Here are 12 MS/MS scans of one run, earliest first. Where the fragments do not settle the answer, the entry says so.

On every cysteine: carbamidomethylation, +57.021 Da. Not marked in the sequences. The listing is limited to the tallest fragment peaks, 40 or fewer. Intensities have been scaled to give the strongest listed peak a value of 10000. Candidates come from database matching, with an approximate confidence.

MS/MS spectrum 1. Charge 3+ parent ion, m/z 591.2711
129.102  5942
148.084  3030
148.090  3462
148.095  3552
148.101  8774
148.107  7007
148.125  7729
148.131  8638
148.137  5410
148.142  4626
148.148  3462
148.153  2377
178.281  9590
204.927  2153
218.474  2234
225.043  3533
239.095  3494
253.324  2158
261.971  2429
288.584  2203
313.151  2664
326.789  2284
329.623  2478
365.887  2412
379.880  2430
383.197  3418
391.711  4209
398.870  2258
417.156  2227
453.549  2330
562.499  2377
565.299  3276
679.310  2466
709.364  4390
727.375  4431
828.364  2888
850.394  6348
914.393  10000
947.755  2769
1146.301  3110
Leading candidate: AKQSPNTMSDM[+15.9949]AAFEK
Chance of being right: 0.60
Alternatives: none in contention
Fragment ions: 129.102 (y1-18), 565.299 (y5), 709.364 (b7-18), 727.375 (b7), 850.394 (y8-64), 914.393 (y8)

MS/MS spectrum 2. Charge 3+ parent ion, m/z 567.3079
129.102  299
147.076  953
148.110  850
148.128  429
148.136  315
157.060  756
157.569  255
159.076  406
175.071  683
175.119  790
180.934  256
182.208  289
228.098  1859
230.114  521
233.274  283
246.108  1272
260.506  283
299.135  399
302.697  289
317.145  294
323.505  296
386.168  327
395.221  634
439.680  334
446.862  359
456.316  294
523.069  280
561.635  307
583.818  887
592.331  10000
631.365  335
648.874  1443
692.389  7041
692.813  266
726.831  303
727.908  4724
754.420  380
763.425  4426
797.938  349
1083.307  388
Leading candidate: SSAASIPLNVEAQTRR
Chance of being right: 0.90
Alternatives: none in contention
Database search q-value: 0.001 | Species: Escherichia coli | Residues the ladder does not order: P7-E11, A12-R15
Fragment ions: 147.076 (a2), 157.060 (b2-18), 159.076 (int. SA), 175.071 (b2), 175.119 (y1), 228.098 (b3-18), 230.114 (int. QT), 246.108 (b3), 299.135 (b4-18), 317.145 (b4), 386.168 (b5-18), 561.635 (p-17^3), 583.818 (y10-17^2), 592.331 (y10^2), 631.365 (y5), 648.874 (y11^2), 692.389 (y12^2), 727.908 (y13^2), 754.420 (y14-18^2), 763.425 (y14^2), 797.938 (y15-18^2)

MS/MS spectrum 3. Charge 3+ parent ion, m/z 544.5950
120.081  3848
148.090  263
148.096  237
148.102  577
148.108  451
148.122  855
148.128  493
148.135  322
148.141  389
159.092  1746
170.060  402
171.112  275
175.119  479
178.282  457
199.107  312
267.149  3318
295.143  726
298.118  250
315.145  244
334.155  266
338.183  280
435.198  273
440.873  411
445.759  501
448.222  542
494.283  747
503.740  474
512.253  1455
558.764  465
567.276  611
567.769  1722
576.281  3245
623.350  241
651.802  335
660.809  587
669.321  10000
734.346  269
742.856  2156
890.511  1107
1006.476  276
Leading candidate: FFWQQTGQDRYR
Chance of being right: 0.99
Alternatives: none in contention
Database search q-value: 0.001 | Species: Escherichia coli | Residues the ladder does not order: T6-D9
Fragment ions: 120.081 (immonium F), 159.092 (immonium W), 175.119 (y1), 267.149 (a2), 295.143 (b2), 315.145 (int. WQ), 334.155 (int. FW), 338.183 (y2), 435.198 (int. DRY), 448.222 (y7^2), 494.283 (y3), 503.740 (y8-17^2), 512.253 (y8^2), 567.276 (y9-18^2), 567.769 (y9-17^2), 576.281 (y9^2), 660.809 (y10-17^2), 669.321 (y10^2), 734.346 (y11-17^2), 742.856 (y11^2), 1006.476 (y8-17)

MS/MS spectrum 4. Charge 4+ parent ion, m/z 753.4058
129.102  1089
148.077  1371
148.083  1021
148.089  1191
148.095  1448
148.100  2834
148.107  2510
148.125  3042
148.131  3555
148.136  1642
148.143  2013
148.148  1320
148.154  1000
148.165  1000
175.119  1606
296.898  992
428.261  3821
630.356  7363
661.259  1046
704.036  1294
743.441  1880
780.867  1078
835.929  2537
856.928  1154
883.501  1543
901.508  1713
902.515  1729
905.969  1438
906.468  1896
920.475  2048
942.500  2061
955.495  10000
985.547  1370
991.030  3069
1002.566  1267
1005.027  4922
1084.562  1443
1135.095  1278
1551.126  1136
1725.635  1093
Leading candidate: VVPNDREITM[+15.9949]RELTPAAVTGTLTTPVGR
Chance of being right: 0.90
Alternatives: none in contention
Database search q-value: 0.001 | Species: Escherichia coli | Residues the ladder does not order: V1-T14, P15-A17, G20-T21, P25-G27
Fragment ions: 175.119 (y1), 428.261 (y4), 630.356 (y6), 704.036 (b19^3), 743.441 (y7), 835.929 (b14^2), 883.501 (y9-18), 901.508 (y9), 902.515 (y9 iso1), 906.468 (b8-17), 955.495 (b17^2), 1002.566 (y10), 1005.027 (b18^2)

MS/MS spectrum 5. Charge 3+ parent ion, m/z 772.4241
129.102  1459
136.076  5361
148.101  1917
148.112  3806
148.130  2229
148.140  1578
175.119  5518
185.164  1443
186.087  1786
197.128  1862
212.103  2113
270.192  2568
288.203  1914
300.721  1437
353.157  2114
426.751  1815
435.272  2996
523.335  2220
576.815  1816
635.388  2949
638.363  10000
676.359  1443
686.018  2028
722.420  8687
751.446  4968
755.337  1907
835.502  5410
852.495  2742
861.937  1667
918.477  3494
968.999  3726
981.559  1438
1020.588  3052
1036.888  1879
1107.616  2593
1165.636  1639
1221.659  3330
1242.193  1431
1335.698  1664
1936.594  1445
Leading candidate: RLPGVDITQNGGSGQLSSIFIR
Chance of being right: 0.99
Alternatives: none in contention
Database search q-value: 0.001 | Species: Escherichia coli | Residues the ladder does not order: R1-L2, P3-V5, G14-Q15, S18-I19
Fragment ions: 175.119 (y1), 186.087 (int. GQ), 270.192 (b2), 288.203 (y2), 426.751 (b8^2), 435.272 (y3), 523.335 (b5), 635.388 (y5), 638.363 (b6), 722.420 (y6), 751.446 (b7), 835.502 (y7), 852.495 (b8), 1020.588 (y9), 1107.616 (y10), 1221.659 (y12), 1335.698 (y13)

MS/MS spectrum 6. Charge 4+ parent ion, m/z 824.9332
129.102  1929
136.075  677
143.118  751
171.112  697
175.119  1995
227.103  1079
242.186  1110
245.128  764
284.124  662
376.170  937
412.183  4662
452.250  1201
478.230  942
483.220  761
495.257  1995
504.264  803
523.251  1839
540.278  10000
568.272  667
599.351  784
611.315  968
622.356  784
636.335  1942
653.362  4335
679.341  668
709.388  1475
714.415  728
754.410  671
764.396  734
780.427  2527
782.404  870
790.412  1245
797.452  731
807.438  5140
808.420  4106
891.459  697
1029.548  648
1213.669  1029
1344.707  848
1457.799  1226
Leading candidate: AVVNLNRFDLAMLKPFMPETTQASGIFTGK
Chance of being right: 0.90
Alternatives: none in contention
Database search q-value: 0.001 | Species: Escherichia coli | Residues the ladder does not order: A1-V2, V3-D9, L10-A11, K14-Q22, G25-I26, F27-K30
Fragment ions: 129.102 (y1-18), 143.118 (a2), 171.112 (b2), 242.186 (a3), 376.170 (int. PFM), 452.250 (y4), 504.264 (int. KPFM), 611.315 (y12-18^2), 622.356 (y6), 709.388 (y7), 780.427 (y8), 782.404 (y28^4), 891.459 (y9-17), 1029.548 (b9), 1213.669 (b11), 1344.707 (b12), 1457.799 (b13)

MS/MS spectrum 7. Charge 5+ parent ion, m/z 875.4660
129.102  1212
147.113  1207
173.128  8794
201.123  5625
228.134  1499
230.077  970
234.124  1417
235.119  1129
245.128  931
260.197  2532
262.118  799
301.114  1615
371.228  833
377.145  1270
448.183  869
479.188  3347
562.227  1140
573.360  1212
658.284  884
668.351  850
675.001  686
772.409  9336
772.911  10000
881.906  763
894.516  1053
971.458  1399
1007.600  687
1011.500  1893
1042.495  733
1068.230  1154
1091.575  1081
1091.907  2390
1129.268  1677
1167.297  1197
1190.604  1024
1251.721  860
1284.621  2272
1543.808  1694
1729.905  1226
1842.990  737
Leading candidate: TVINFDNAIIAAGSRPIQLPFIPHEDPRIWDSTDALELK
Chance of being right: 0.60
Alternatives: none in contention
Fragment ions: 129.102 (y1-18), 147.113 (y1), 173.128 (a2), 201.123 (b2), 228.134 (int. IN), 230.077 (int. DN), 234.124 (int. NF-28), 235.119 (int. PH), 245.128 (int. PF), 260.197 (y2), 262.118 (int. NF), 301.114 (int. DNA), 371.228 (y3-18), 377.145 (int. NFD), 448.183 (int. FDNA), 479.188 (int. PHED), 573.360 (y5), 668.351 (int. PRIWD), 772.409 (b15^2), 772.911 (b15^2 iso1), 1011.500 (y17^2), 1091.575 (y29^3), 1091.907 (y29^3 iso1), 1129.268 (y30^3)

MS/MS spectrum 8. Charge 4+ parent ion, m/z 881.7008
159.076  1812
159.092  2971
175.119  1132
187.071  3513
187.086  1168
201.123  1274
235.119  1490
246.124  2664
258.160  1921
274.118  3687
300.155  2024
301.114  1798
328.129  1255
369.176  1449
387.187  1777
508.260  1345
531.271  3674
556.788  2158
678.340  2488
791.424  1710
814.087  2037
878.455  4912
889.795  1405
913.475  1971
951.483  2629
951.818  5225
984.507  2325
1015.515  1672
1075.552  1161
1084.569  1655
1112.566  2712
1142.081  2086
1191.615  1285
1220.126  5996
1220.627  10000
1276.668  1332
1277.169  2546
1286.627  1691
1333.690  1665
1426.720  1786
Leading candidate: GEISWVDANLGVDEIREQLLSSPHSLFPVCR
Chance of being right: 0.99
Alternatives: none in contention
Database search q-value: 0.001 | Species: Escherichia coli | Residues the ladder does not order: G1-E2, D7-A8, E14-L20, P28-C30
Fragment ions: 159.076 (a2), 159.092 (immonium W), 175.119 (y1), 187.071 (b2), 201.123 (int. IS), 235.119 (int. PH), 246.124 (int. SW-28), 274.118 (int. SW), 300.155 (b3), 301.114 (int. DAN), 369.176 (b4-18), 387.187 (b4), 508.260 (y8^2), 531.271 (y4), 556.788 (y9^2), 678.340 (y5), 791.424 (y6), 878.455 (y7), 951.483 (y25^3), 951.818 (y25^3 iso1), 984.507 (y26^3), 1015.515 (y8), 1075.552 (y28^3), 1084.569 (y18^2), 1112.566 (y9), 1142.081 (y19^2), 1191.615 (y20^2), 1220.126 (y21^2), 1220.627 (y21^2 iso1), 1276.668 (y22^2), 1277.169 (y22^2 iso1), 1286.627 (y11), 1333.690 (y23^2), 1426.720 (y25^2)

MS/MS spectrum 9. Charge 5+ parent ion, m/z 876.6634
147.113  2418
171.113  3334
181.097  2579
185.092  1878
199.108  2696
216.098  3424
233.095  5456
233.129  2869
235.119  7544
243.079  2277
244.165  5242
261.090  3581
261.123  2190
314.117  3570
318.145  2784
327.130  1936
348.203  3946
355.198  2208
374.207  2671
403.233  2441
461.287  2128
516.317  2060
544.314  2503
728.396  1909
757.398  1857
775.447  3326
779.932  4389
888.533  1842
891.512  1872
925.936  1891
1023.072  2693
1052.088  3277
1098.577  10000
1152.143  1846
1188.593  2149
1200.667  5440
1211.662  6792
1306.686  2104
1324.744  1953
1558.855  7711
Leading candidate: EMASQQGETMSGPLHIGLIPTVGPYLLPHIIPMLHQTFPK
Chance of being right: 0.60
Alternatives: none in contention
Fragment ions: 147.113 (y1), 171.113 (int. IG), 181.097 (int. PT-18), 199.108 (int. PT), 216.098 (int. SQ), 233.095 (a2), 233.129 (int. PY-28), 235.119 (int. PH), 243.079 (b2-18), 244.165 (y2), 261.090 (b2), 261.123 (int. PY), 314.117 (b3-18), 318.145 (int. GPY), 348.203 (int. PLH), 355.198 (int. SGPL), 374.207 (y3-17), 461.287 (int. PLHI), 757.398 (y6), 779.932 (y13^2), 1023.072 (y17^2), 1098.577 (y9), 1211.662 (y10), 1324.744 (y11), 1558.855 (y13)

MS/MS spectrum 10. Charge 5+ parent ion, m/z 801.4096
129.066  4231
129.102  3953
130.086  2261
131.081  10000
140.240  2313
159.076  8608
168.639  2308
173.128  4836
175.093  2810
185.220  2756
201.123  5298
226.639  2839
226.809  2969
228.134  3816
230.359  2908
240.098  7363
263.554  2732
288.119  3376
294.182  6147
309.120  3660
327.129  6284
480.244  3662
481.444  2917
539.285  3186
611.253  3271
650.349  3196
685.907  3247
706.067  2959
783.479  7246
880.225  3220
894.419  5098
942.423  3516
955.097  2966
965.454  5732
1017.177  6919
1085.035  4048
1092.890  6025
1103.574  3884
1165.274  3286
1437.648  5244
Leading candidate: SAEQSLINLATDHLDLLLIHRPDPLM[+15.9949]DADEVADAFK
Chance of being right: 0.90
Alternatives: none in contention
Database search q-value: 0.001 | Species: Escherichia coli | Residues the ladder does not order: S1-A2, Q4-L17, L18-D23, P24-D27, D29-E30, V31-A32, D33-A34, F35-K36
Fragment ions: 129.102 (y1-18), 130.086 (y1-17), 131.081 (a2), 159.076 (b2), 288.119 (b3), 294.182 (y2), 480.244 (y4), 650.349 (y6), 894.419 (y8), 965.454 (y9), 1085.035 (y19^2), 1437.648 (y13)

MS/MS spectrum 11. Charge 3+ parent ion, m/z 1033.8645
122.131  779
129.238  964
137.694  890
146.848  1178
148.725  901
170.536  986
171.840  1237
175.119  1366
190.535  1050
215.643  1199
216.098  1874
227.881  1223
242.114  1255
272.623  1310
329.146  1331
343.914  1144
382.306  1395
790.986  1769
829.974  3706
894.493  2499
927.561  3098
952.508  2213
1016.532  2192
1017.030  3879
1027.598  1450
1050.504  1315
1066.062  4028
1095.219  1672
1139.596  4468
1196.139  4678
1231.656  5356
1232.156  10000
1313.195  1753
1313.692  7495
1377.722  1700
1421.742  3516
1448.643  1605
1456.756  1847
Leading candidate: TSASQYALFVEDEWRIFEPLALTTGVR
Chance of being right: 0.90
Alternatives: none in contention
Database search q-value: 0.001 | Species: Escherichia coli | Residues the ladder does not order: T1-Q5, E11-D12, W14-E18, P19-V26
Fragment ions: 175.119 (y1), 242.114 (b3-18), 329.146 (b4-18), 829.974 (y14^2), 894.493 (y15^2), 927.561 (y9), 1016.532 (y17^2), 1017.030 (y17^2 iso1), 1066.062 (y18^2), 1139.596 (y19^2), 1196.139 (y20^2), 1231.656 (y21^2), 1232.156 (y21^2 iso1), 1313.195 (y22^2)

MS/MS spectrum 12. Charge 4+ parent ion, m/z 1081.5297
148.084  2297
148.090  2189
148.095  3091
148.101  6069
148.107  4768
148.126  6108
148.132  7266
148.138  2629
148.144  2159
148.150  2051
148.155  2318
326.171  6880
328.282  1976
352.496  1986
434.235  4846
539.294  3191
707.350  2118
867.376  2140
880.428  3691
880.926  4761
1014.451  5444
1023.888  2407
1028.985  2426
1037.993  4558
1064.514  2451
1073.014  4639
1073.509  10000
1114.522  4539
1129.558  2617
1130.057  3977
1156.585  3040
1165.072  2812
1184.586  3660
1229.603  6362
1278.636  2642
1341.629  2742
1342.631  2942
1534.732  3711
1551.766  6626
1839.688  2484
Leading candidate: RPLGDMPGVFNPHDPQLSDALAQVTDPIDIVFCCLGTTR
Chance of being right: 0.90
Alternatives: none in contention
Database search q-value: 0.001 | Species: Escherichia coli | Residues the ladder does not order: R1-D5, M6-N11, P12-A20, Q23-V24, T25-D26, P27-I28, D29-V31, C34-L35, G36-R39
Fragment ions: 326.171 (int. DPI), 434.235 (y4), 539.294 (b5), 707.350 (y6), 867.376 (y7), 1014.451 (y8), 1028.985 (b19-17^2), 1073.014 (b20^2), 1073.509 (b20^2 iso1), 1129.558 (b21^2), 1130.057 (b21^2 iso1), 1165.072 (b22^2), 1184.586 (b11), 1278.636 (b24^2), 1341.629 (y11), 1342.631 (y11 iso1), 1534.732 (y13-17), 1551.766 (y13)

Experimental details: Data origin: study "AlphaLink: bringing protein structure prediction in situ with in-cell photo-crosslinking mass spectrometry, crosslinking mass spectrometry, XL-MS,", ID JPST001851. Organism of origin: Escherichia coli. Experimental condition: run type: fraction series; strain: K12; material: cells; treatment: photo-leucine labelling and in-cell UV crosslinking; dose: 0.75 mM photo-leucine; time: 22 h growth; medium: M9 minimal medium with 0.2% glucose; extract: membrane fraction, crosslinked peptides enriched by SCX and SEC; fraction: SCX18_SEC6. The proteins were cleaved with trypsin. The mass spectrometer used for acquisition was Orbitrap Fusion Lumos.